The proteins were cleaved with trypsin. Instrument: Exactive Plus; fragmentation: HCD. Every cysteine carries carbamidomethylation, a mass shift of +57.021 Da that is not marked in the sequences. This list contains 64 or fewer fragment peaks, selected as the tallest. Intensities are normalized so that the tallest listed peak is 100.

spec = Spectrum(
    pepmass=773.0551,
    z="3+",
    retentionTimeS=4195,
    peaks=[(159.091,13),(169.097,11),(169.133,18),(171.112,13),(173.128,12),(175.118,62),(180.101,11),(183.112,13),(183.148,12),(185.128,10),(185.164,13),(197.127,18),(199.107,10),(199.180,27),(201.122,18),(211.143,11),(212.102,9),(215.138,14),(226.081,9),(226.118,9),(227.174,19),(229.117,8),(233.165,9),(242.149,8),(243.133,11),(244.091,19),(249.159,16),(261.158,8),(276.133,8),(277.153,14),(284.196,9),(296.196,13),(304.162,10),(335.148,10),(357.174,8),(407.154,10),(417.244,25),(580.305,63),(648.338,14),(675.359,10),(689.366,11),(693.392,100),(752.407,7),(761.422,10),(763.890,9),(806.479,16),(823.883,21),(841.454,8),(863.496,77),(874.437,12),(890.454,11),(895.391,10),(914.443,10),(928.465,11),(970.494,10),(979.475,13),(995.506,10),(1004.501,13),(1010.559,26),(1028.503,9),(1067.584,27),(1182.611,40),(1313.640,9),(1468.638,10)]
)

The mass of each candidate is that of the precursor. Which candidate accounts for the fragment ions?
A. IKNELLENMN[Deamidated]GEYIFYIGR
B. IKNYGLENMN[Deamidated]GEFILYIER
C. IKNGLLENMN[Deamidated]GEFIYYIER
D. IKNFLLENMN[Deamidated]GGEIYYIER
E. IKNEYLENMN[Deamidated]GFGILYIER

E
Matching the b and y ions to the spectrum gives 1 for A, 6 for B, 4 for C, 4 for D and 15 for E.

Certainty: 99%
Fragment ions: y_5 = 693.392, y_7 = 863.496, y_4 = 580.305, y_1 = 175.118, y_10 = 1182.611, y_9 = 1067.584, internal-IL-28 = 199.180, y_8 = 1010.559, y_3 = 417.244, internal-IL = 227.174, internal-NE = 244.091, y_6 = 806.479, internal-YL-28 = 249.159, internal-YL = 277.153, b_5 = 648.338, internal-LE-28 = 215.138, internal-GI = 171.112, b_8 = 1004.501, b_7 = 890.454, internal-LE = 243.133, internal-NEY = 407.154, y_2 = 304.162, b_6 = 761.422, internal-NE-18 = 226.081, internal-GIL = 284.196, y_11 = 1313.640, internal-LEN = 357.174